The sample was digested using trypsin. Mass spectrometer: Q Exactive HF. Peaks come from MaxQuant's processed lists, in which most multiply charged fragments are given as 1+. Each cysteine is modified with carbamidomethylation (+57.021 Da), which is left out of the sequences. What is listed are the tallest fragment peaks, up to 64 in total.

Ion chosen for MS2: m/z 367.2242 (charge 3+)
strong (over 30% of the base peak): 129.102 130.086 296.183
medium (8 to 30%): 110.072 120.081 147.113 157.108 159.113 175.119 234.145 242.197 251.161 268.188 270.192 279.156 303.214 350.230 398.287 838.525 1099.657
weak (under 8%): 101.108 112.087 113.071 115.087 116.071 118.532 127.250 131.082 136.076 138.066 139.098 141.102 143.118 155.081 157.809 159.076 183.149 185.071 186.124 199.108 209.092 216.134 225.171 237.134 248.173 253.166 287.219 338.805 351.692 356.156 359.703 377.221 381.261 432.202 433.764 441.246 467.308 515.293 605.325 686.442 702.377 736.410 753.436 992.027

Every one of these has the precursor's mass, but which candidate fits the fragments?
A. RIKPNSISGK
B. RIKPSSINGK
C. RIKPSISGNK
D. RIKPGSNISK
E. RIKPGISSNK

D, peptide RIKPGSNISK. Matched b and y ions per candidate: 7 for A, 8 for B, 8 for C, 11 for D and 8 for E.

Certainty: 0.99
Fragment matches:
| m/z | ion |
|---|---|
| 101.108 | immonium K |
| 112.087 | immonium R-NH3 |
| 129.102 | y1-H2O |
| 130.086 | y1-NH3 |
| 147.113 | y1 |
| 216.134 | y2-H2O |
| 234.145 | y2 |
| 242.197 | a2 |
| 248.173 | b4^2 |
| 253.166 | b2-NH3 |
| 270.192 | b2 |
| 351.692 | y7^2 |
| 356.156 | int PGSN |
| 377.221 | b7^2 |
| 381.261 | b3-NH3 |
| 398.287 | b3 |
| 433.764 | b8^2 |
| 605.325 | y6 |
| 702.377 | y7 |
| 736.410 | b7-NH3 |
| 753.436 | b7 |
| 1099.657 | parent |